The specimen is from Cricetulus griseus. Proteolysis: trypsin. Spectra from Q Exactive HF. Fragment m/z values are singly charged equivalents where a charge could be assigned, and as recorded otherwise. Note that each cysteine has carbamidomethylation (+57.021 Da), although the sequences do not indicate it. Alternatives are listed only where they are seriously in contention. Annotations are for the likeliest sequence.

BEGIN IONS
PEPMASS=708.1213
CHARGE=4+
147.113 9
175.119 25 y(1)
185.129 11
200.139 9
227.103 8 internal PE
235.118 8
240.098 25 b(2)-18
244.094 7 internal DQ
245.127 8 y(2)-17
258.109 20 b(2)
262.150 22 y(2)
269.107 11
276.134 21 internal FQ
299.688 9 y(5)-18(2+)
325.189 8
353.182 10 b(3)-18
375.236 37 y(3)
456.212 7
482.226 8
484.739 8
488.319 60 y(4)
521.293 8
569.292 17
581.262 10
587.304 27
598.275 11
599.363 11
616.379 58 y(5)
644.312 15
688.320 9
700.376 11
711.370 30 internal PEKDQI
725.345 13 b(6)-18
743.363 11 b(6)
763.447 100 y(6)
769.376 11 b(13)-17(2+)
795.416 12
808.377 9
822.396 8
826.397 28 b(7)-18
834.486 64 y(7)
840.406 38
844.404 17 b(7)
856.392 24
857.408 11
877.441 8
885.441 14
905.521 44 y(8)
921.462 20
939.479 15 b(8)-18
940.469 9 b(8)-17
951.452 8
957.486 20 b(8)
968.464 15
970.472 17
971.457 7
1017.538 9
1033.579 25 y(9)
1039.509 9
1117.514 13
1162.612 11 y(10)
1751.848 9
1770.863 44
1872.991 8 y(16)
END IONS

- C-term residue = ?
  R (arginine).

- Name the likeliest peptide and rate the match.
  EQIKEDTLPEKDQIEQAAFQIISR, firm, 99%

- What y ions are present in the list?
  y1, y2, y3, y4, y5, y6, y7, y8, y9, y10 and y16.